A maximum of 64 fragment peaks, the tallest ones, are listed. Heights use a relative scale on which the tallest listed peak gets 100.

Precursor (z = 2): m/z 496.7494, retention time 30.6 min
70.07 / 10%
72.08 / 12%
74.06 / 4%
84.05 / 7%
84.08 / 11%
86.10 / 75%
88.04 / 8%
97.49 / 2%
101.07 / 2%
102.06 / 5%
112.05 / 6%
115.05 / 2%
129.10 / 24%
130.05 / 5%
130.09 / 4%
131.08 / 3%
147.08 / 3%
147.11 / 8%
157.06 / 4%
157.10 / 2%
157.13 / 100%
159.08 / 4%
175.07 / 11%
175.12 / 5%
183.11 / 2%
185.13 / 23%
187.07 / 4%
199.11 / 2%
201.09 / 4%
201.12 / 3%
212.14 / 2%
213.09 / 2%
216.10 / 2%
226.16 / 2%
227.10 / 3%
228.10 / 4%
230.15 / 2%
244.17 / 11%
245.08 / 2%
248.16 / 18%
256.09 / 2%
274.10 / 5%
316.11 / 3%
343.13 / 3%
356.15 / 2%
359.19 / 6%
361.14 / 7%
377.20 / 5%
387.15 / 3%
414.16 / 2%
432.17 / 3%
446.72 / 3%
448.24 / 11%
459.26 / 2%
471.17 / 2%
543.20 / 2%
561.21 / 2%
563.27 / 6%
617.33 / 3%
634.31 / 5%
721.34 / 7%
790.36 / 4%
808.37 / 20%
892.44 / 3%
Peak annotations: 147.11 y1+; 248.16 y2+; 377.20 y3+; 448.24 y4+; 563.27 y5+; 634.31 y6+; 721.34 y7+; 808.37 y8+; 185.13 b2+; 359.19 b4+; 129.10 y1-H2O+; 130.09 y1-NH3+; 230.15 y2-H2O+; 790.36 y8-H2O+; 157.13 a2+; 244.17 a3+; 131.08 internal SA-CO; 147.08 internal SS-CO; 157.06 internal SS-H2O; 159.08 internal SA; 175.07 internal SS; 183.11 internal IS-H2O; 187.07 internal AD; 201.09 internal AE; 201.12 internal IS; 256.09 internal SAD-H2O; 274.10 internal SAD; 316.11 internal DAE; 361.14 internal SSAD; 387.15 internal ADAE; 74.06 immonium T; 84.05 immonium E-H2O; 84.08 immonium K-NH3; 86.10 immonium L/I; 88.04 immonium D; 102.06 immonium E
Candidates, best first:
  AISSADAETK, very high
Modifications: none | Calculated mass: 991.4822 Da | Mass error: +2.1 ppm | Bonds covered: 8 of 9 | Measured neutral mass: 991.484 Da | Stretches of unproven order: A1-I2

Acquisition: Experimental condition: organism: Montipora capitata; material: coral tissue and skeletal matrix. The peptides come from proteins digested with trypsin. Fragmentation by HCD; spectra measured on Q Exactive.